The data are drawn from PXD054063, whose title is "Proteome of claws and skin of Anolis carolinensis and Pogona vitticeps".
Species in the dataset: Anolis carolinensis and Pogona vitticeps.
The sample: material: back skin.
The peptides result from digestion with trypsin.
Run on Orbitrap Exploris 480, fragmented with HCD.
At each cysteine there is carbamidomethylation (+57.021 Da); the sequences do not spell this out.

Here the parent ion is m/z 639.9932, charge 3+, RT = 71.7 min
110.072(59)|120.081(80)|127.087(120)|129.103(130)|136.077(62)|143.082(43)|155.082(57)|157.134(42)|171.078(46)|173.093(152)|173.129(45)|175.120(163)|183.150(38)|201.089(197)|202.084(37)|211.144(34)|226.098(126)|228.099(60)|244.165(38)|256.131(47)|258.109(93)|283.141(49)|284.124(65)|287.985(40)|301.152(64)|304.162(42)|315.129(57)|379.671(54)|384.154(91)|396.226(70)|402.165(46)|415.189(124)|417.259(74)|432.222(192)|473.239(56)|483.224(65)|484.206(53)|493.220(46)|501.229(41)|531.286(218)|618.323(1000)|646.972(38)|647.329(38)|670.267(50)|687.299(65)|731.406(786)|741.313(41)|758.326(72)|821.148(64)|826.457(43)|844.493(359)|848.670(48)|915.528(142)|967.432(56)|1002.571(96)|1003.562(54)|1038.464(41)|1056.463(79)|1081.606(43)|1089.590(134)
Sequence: AENSVGEAASSALLSVQER (confidence 99%)
Chemical formula: C78H132N24O32 | Calculated mass: 1916.9439 Da | Error: +7.2 ppm | Intensity explained: 72% | Cleavages seen: 16 of 18 | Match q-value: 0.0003 | From protein: Titin (TTN, A0ABM5EUM0) | Residues: 9228-9246
Fragment assignments:
110.072(59) = ?|120.081(80) = ?|127.087(120) = ?|129.103(130) = ?|136.077(62) = ?|143.082(43) = internal-AA|155.082(57) = ?|157.134(42) = ?|171.078(46) = ?|173.093(152) = a2|173.129(45) = ?|175.120(163) = y1|183.150(38) = ?|201.089(197) = b2|202.084(37) = internal-NS|211.144(34) = ?|226.098(126) = ?|228.099(60) = ?|244.165(38) = ?|256.131(47) = ?|258.109(93) = internal-QE|283.141(49) = ?|284.124(65) = ?|287.985(40) = ?|301.152(64) = y5-NH3++|304.162(42) = y2|315.129(57) = b3|379.671(54) = ?|384.154(91) = b4-H2O|396.226(70) = ?|402.165(46) = b4|415.189(124) = y3-NH3|417.259(74) = ?|432.222(192) = y3|473.239(56) = a5|483.224(65) = b5-H2O|484.206(53) = b5-NH3|493.220(46) = ?|501.229(41) = b5|531.286(218) = y4|618.323(1000) = y5|646.972(38) = ?|647.329(38) = ?|670.267(50) = b7-NH3|687.299(65) = b7|731.406(786) = y6|741.313(41) = b8-NH3|758.326(72) = b8|821.148(64) = ?|826.457(43) = ?|844.493(359) = y7|848.670(48) = ?|915.528(142) = y8|967.432(56) = ?|1002.571(96) = y9|1003.562(54) = ?|1038.464(41) = ?|1056.463(79) = b12-H2O|1081.606(43) = ?|1089.590(134) = y10